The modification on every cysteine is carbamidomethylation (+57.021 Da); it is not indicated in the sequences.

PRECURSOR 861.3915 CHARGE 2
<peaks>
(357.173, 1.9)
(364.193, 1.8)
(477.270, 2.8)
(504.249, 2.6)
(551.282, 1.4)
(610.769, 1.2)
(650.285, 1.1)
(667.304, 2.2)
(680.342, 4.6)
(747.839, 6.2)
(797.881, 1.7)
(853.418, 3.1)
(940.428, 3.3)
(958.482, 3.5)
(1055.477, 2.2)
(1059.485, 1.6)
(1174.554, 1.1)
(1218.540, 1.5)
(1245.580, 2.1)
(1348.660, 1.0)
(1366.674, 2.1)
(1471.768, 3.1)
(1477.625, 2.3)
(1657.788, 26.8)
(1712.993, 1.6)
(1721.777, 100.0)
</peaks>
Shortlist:
* IDQFYDM[Oxidation]IEKEM[Oxidation]K	0.90
Modified residues: oxidation on M7 and oxidation on M12 | Monoisotopic mass: 1720.7688 Da | Share of listed intensity explained: 62% | Bonds covered: 4 of 12 | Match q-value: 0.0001
Ions assigned: 1721.777 precursor, 504.249 b4, 1055.477 y8, 667.304 b5, 357.173 b3, 1218.540 y9, 551.282 y4, 650.285 b5-NH3

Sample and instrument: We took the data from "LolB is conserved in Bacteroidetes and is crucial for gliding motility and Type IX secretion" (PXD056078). Organism: Flavobacterium johnsoniae. Protease: trypsin. What were the spectra measured on? timsTOF Pro.